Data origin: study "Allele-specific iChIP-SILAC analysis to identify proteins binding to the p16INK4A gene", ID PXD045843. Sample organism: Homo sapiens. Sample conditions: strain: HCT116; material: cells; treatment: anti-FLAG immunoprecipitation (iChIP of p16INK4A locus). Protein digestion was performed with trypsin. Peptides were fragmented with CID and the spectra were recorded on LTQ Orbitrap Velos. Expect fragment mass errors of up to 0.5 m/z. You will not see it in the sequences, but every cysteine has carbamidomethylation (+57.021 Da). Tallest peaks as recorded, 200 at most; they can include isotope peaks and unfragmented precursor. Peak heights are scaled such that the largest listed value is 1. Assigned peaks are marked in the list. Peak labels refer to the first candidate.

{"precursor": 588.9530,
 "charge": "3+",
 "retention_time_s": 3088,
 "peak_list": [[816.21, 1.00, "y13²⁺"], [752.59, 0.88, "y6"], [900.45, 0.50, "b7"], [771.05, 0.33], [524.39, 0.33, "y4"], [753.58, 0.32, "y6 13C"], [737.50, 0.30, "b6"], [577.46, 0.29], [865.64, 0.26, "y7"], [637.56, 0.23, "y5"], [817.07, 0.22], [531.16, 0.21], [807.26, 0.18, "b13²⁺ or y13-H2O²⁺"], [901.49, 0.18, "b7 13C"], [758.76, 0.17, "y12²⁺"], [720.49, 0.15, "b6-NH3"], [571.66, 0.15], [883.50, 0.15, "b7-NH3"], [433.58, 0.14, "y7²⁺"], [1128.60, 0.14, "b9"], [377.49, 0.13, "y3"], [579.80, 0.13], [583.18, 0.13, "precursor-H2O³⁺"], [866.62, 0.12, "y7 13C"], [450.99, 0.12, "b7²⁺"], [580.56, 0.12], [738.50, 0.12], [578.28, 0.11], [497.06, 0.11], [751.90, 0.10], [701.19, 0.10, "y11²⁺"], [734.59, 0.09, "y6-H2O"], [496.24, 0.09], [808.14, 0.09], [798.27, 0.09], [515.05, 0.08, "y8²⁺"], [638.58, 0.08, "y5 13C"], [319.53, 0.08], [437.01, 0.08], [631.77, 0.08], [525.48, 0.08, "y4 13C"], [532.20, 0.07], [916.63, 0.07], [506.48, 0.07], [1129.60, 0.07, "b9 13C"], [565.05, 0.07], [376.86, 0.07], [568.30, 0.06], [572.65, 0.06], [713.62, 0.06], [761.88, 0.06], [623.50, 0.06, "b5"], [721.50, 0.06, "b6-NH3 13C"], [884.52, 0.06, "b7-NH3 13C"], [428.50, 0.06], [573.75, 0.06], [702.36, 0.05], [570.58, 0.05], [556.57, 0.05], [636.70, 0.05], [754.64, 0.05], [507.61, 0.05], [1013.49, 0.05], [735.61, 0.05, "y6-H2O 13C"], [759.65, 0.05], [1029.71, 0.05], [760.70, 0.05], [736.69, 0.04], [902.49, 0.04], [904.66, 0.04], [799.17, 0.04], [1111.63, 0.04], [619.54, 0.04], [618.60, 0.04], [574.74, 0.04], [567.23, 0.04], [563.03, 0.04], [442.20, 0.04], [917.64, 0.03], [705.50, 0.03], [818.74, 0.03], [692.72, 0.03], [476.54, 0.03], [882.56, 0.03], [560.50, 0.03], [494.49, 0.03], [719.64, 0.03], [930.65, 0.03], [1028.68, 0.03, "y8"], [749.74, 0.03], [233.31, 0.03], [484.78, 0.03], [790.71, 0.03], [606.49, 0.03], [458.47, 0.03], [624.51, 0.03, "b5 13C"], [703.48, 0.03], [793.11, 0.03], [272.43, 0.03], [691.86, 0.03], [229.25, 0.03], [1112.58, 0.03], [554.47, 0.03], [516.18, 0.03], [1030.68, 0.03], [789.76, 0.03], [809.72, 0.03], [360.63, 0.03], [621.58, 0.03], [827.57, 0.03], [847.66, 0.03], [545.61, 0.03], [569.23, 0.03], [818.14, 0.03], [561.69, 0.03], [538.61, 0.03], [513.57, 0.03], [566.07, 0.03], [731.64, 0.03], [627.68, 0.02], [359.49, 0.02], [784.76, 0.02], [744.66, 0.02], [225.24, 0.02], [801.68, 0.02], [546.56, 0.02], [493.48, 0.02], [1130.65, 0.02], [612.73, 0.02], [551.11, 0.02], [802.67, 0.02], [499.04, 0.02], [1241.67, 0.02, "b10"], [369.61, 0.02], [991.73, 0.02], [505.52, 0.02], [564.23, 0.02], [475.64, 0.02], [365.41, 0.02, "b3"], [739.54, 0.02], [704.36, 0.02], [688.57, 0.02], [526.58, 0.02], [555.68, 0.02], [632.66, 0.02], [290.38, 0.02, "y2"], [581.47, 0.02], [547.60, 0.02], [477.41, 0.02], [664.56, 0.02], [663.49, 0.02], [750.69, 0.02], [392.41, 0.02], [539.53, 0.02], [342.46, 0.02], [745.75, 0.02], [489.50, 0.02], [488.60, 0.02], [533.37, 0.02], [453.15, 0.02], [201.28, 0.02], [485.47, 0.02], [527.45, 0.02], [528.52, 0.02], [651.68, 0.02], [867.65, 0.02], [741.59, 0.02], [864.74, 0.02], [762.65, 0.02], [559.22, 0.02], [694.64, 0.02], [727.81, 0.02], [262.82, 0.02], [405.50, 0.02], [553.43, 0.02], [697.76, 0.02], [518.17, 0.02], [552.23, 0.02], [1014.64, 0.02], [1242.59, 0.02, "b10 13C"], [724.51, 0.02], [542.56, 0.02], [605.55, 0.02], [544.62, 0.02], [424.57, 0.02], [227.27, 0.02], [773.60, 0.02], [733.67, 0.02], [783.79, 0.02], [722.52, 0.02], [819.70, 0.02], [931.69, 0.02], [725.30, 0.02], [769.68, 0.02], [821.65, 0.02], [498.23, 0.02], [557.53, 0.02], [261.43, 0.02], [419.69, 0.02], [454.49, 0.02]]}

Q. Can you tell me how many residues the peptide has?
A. Residue count: 14.

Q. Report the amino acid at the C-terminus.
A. Lysine, K.

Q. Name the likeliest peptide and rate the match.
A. K(+6.02)DDEENYLDLFSHK(+6.02) [0.99]

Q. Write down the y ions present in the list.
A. y2, y3, y4, y5, y6, y7, y8, y11, y12 and y13.